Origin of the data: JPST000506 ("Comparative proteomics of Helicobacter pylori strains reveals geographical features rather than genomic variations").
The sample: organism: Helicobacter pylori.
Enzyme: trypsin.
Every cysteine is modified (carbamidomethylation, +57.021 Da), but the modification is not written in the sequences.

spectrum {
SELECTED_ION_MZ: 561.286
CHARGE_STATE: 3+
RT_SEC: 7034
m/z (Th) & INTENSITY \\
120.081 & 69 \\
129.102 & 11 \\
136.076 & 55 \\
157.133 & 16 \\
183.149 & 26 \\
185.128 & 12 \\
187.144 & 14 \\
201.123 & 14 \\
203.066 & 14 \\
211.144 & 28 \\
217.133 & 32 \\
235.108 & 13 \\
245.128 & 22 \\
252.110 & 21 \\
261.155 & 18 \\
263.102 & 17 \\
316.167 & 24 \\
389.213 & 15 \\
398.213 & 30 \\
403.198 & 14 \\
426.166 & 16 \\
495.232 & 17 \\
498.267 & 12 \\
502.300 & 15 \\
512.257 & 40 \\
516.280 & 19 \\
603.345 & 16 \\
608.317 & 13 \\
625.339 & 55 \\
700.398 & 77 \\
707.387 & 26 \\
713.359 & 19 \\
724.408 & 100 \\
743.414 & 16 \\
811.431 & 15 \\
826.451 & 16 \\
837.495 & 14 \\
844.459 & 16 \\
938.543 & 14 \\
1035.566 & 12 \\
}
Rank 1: SDIDFYLQPTLNQK 90%
Molecular formula: C76H116N18O25
Calculated mass: 1680.8359 Da
Explained intensity: 30%
Cleavages seen: 5 of 13
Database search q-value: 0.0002
Source protein: CAG pathogenicity island protein 12 (cagT, P97245)
Protein positions: 116-129
Residues the ladder does not order: S1-D2, I3-Q8, N12-K14
Assigned peaks:
- 700.398: y6
- 120.081: F immonium
- 136.076: Y immonium
- 426.166: int. DFY
- 603.345: y5
- 502.300: y4
- 389.213: y3
- 811.431: y7-17
- 203.066: b2
- 129.102: y1-18
Probably co-isolated: LPFASLNTIVLNHNK/3 at m/z 560.99, with b2 211.144, y2 261.155, y3 398.213, y4 512.257, b5 516.280, y5 625.339, y6 724.408, y7 837.495, b8 844.459, y8 938.543